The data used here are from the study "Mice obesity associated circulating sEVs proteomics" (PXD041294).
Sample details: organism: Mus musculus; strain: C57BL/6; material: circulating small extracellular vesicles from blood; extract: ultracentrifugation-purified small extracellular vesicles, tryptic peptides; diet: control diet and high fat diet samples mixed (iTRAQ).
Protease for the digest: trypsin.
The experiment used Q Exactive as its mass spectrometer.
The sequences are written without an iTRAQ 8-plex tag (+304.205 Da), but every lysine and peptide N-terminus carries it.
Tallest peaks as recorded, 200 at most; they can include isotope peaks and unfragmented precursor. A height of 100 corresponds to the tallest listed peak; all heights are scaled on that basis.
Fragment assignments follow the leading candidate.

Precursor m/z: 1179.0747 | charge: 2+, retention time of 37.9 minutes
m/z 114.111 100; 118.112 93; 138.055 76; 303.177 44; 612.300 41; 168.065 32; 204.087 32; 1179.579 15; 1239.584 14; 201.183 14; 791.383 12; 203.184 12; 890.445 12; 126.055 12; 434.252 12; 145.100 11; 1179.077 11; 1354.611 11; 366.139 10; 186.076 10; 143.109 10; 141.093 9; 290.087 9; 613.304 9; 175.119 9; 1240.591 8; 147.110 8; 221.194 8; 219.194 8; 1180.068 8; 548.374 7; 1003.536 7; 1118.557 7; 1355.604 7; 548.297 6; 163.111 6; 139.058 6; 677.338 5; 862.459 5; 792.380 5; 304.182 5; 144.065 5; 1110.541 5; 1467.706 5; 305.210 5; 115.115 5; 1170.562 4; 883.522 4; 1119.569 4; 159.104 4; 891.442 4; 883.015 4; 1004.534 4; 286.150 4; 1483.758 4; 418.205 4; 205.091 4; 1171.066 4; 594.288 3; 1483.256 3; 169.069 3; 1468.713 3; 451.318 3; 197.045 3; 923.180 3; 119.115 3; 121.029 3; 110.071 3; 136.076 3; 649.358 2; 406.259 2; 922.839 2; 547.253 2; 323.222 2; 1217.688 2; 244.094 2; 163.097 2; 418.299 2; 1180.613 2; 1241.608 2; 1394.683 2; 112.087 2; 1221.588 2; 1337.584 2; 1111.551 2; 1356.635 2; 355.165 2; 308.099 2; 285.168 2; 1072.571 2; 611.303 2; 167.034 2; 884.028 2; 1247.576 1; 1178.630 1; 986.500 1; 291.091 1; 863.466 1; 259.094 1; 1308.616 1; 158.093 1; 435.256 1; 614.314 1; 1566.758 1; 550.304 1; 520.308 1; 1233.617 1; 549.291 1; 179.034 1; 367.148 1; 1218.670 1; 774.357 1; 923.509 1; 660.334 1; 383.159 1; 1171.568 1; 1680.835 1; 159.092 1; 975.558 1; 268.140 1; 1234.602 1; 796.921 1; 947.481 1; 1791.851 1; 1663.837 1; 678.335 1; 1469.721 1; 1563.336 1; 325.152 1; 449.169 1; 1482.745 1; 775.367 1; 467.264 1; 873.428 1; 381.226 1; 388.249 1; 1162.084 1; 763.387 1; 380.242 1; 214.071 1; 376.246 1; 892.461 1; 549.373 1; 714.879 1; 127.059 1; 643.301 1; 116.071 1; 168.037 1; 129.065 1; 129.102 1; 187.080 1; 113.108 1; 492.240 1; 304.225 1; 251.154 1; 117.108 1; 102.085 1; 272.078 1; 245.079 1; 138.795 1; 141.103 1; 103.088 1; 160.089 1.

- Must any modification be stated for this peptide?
  Yes. What should be reported: deamidation on N7.

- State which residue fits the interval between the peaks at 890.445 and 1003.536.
  With a residue mass of 113.084, leucine or isoleucine (L/I) matches the gap of 113.091.

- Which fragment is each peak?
  175.119 [y1 +R], 303.177 [y2 +Q], 418.205 [y3 +D], 547.253 [y4 +E], 660.334 [y5 +L], 947.481 [y8 +SSI], 1110.541 [y9 +Y], 1239.584 [y10 +E], 1354.611 [y11 +N(+0.98)], 1467.706 [y12 +I], 1566.758 [y13 +V], 434.252 [b1 +E], 548.297 [b2 +N], 677.338 [b3 +E], 791.383 [b4 +N], 890.445 [b5 +V], 1003.536 [b6 +I], 1118.557 [b7 +N(+0.98)], 158.093 [y1-NH3], 285.168 [y2-H2O], 286.150 [y2-NH3], 643.301 [y5-NH3], 1221.588 [y10-H2O], 1337.584 [y11-NH3], 1791.851 [y15-H2O], 774.357 [b4-NH3], 873.428 [b5-NH3], 986.500 [b6-NH3], 406.259 [a1], 520.308 [a2], 763.387 [a4], 862.459 [a5], 1170.562 [p-NH3^2], 1179.077 [p^2], 112.087 [immonium R-NH3], 136.076 [immonium Y], 305.210 [cleaved tag], 113.108 [reporter], 114.111 [reporter], 115.115 [reporter], 117.108 [reporter], 118.112 [reporter], 119.115 [reporter], 304.182 [y2+i], 435.256 [b1+i], 678.335 [b3+i], 775.367 [b4-NH3+i], 792.380 [b4+i], 863.466 [a5+i], 891.442 [b5+i], 1004.534 [b6+i], 1111.551 [y9+i], 1119.569 [b7+i], 1171.066 [p-NH3^2+i], 1171.568 [p-NH3^2+2i], 1179.579 [p^2+i], 1240.591 [y10+i], 1355.604 [y11+i], 1468.713 [y12+i], 1469.721 [y12+2i]

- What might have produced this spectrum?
  ENENVIN(+0.98)EYSSILEDQR, probability 99%

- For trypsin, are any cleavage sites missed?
  There are none.

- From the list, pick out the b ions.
  b1, b2, b3, b4, b5, b6 and b7.